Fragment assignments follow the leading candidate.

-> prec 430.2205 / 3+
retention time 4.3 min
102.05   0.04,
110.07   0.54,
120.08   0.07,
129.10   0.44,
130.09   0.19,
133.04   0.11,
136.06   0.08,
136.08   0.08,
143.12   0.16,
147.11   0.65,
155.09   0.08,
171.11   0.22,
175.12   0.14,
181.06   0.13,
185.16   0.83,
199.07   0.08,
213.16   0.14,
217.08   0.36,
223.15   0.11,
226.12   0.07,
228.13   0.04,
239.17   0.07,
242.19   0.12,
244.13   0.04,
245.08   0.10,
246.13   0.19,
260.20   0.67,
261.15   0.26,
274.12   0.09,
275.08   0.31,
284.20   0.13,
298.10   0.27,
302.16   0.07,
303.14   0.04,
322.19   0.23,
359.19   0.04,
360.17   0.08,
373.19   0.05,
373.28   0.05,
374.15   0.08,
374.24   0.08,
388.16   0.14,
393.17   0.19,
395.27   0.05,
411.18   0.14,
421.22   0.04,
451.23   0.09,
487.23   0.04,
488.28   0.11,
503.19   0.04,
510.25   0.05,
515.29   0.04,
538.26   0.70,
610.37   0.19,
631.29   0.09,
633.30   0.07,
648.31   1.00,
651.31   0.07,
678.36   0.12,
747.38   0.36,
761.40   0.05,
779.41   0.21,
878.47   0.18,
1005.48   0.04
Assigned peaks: 147.11 y1, 359.19 y3, 515.29 y4, 678.36 y5, 779.41 y6, 878.47 y7, 298.10 b2, 411.18 b3, 510.25 b4, 129.10 y1-H2O, 130.09 y1-NH3, 244.13 y2-H2O, 761.40 y6-H2O, 393.17 b3-H2O, 421.22 int. TYR, 110.07 Imm-H, 133.04 Imm-C(cam), 136.08 Imm-Y
Shortlist:
- HC(cam)LVTYRPDK, probability 99%
Elemental formula: C56H89N17O16S | Calculated mass: 1287.6394 Da | Error: +0.2 ppm | Explained intensity: 29% | Backbone bonds with an ion: 7 of 9 | Measured neutral mass: 1287.640 Da | Order not shown by the fragments: H1-C2, P8-D9
Likely interfering peptide: LVC(cam)NINK [z=2] - 213.16 b2, 261.15 y2, 373.19 b3, 374.24 y3, 487.23 b4, 488.28 y4, 648.31 y5, 747.38 y6

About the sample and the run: Recorded for this sample: material: cells. Proteins were subjected to digestion with trypsin. Which instrument? Orbitrap Fusion Lumos.